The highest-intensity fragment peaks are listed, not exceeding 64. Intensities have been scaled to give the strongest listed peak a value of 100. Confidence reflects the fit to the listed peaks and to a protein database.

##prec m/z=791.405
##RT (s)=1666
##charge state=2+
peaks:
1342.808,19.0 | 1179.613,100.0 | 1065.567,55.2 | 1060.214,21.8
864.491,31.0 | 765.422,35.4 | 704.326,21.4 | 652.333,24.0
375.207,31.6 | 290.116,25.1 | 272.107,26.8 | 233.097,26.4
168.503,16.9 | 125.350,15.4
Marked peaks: [(652.333, "y6"), (765.422, "y7 +L"), (864.491, "y8 +V"), (1065.567, "y11 +GGS"), (1179.613, "y12 +N"), (233.097, "b2 +MT"), (290.116, "b3 +G"), (272.107, "b3-H2O")]
Peptide candidates:
1) MTGINGGSVLTTGFAR (prob. 90%)
Elemental formula: C67H112N20O22S; Bonds covered: 7 of 15; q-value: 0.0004; Taxon: Eubacterium maltosivorans

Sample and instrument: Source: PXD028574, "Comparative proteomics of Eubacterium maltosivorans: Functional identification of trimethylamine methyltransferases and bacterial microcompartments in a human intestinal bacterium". Taxonomy: Eubacterium maltosivorans. Cell pellets were sonicated, reduced (DTT), denatured (urea), alkylated (acrylamide), cleaned up by PAC on speedbeads, trypsin-digested overnight; peptides analysed by nanoLC-MS/MS on an Orbitrap Exploris 480. Sample conditions: material: cells; medium: basal medium with 2.5 g/L peptone and 2.5 g/L yeast extract; time: late exponential phase. The protease here was trypsin. Precursors were fragmented using HCD; instrument: Orbitrap Exploris 480.